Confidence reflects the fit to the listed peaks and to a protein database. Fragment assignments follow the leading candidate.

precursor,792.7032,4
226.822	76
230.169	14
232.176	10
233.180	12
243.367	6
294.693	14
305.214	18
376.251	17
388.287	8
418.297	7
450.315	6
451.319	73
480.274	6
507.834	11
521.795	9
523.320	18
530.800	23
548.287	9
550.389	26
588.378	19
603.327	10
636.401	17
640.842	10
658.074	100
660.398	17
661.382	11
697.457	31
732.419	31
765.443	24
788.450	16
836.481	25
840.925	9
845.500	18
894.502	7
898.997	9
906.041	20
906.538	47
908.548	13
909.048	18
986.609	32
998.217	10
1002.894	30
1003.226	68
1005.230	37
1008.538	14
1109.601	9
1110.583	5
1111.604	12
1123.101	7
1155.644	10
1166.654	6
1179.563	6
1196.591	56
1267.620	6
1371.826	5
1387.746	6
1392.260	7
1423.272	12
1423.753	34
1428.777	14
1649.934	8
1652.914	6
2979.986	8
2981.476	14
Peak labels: y1 = 451.32, y3 2+ = 507.83, y6 = 1371.83, y9 2+ = 986.61, y9 3+ = 658.07, y12 2+ = 1166.65, b1 = 376.25, b2 = 523.32, b3 = 636.40, b4 = 765.44, b5 = 836.48, b8 = 1196.59, b11 2+ = 899.00, b8-NH3 = 1179.56, parent-NH3 4+ = 788.45, tag ion = 305.21
Match: (+304.21)-AFLEAMNDPAK(+304.21)VEEMK(+304.21)K(+304.21)
Est. probability: 99%
Close rivals: none
PTMs: a TMTpro tag on the N-terminus, a TMTpro tag on K11, a TMTpro tag on K16 and a TMTpro tag on K17
Elemental formula: C117[13C]28H239N25[15N]8O39S2
Mass error: -1.2 ppm
Share of listed intensity explained: 35%
Source protein: Penicillin-binding protein 1A (mrcA, Q6MRC8)
Location: 705-721
Taxon: Bdellovibrio bacteriovorus
Observed mass: 3166.784 Da

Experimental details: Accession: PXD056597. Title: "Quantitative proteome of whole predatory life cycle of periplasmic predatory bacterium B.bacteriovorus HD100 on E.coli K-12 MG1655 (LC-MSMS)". This sample is of Bdellovibrio bacteriovorus HD100 origin. Sample details: strain: HD100 and K-12 MG1655; material: cell pellet; genotype: wild type; medium: Ca/HEPES buffer. The digestion used trypsin. Acquired on Orbitrap Fusion Lumos.